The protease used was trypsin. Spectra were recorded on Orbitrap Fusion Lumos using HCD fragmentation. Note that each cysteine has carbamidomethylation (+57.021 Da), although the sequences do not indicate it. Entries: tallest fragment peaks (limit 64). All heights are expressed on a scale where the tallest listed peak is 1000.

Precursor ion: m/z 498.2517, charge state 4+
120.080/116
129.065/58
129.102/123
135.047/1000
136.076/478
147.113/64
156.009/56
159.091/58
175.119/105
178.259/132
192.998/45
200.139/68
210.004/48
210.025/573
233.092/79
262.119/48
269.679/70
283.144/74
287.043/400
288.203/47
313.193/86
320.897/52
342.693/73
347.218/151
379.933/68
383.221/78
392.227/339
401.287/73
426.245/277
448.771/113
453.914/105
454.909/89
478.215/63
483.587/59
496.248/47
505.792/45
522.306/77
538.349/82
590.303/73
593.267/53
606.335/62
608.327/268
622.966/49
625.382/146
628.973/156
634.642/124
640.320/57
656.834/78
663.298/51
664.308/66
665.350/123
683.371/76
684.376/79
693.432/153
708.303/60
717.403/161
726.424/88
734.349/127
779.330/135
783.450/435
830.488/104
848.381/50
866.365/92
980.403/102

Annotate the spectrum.
129.065 b2 | 136.076 Y immonium | 175.119 y1 | 269.679 y4(2+) | 288.203 y2 | 313.193 y5(2+) | 383.221 y7-18(2+) | 392.227 y7(2+) | 401.287 y3 | 448.771 y8(2+) | 505.792 y9(2+) | 538.349 y4 | 606.335 y11(2+) | 625.382 y5 | 640.320 y17(3+) | 664.308 b6 | 726.424 y6 | 779.330 b7 | 783.450 y7 | 866.365 b8 | 980.403 b9

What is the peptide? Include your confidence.
AGSRYEDSNNLGTSHLLR
Certainty: 0.90

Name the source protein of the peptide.
Cytochrome b-c1 complex subunit 2, mitochondrial (Uqcrc2, Q9DB77), residues 67 to 84.

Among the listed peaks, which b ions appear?
b2, b6, b7, b8 and b9.

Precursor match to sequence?
Calculated m/z 498.2489 implies an error of +5.7 ppm.